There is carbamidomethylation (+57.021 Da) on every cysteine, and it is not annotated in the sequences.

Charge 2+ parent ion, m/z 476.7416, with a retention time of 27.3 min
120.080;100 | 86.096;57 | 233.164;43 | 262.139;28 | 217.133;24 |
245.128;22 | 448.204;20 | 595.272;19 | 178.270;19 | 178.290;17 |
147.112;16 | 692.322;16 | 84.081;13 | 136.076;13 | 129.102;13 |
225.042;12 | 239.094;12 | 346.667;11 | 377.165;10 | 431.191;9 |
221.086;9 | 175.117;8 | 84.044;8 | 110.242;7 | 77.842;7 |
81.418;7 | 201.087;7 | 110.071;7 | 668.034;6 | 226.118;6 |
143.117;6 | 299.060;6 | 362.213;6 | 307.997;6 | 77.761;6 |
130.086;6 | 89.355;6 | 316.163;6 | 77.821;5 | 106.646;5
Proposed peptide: FLPFADDK (confident, 99%)
PTMs: none | Chemical formula: C46H65N9O13 | Calculated monoisotopic mass: 951.4702 Da | Precursor mass error: -1.6 ppm | Matched intensity: 69% | Backbone bonds with an ion: 6 of 7 | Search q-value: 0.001 | Measured neutral mass: 951.469 Da | Specificity: one end was not made by the enzyme
Labelled peaks:
84.081 immonium K-NH3
86.096 immonium L/I
120.080 immonium F
129.102 y1-H2O
130.086 y1-NH3
147.112 y1
217.133 PF-CO internal
233.164 a2
245.128 PF internal
262.139 y2
316.163 PFA internal
346.667 y6 2+
377.165 y3
431.191 PFAD internal
448.204 y4
595.272 y5
692.322 y6

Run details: The specimen is from Homo sapiens. The sample: material: conditioned medium; strain: leader subpopulation. The proteins were cleaved with trypsin. Precursors were fragmented using HCD; instrument: Thermo Orbitrap Fusion Lumos Tribrid.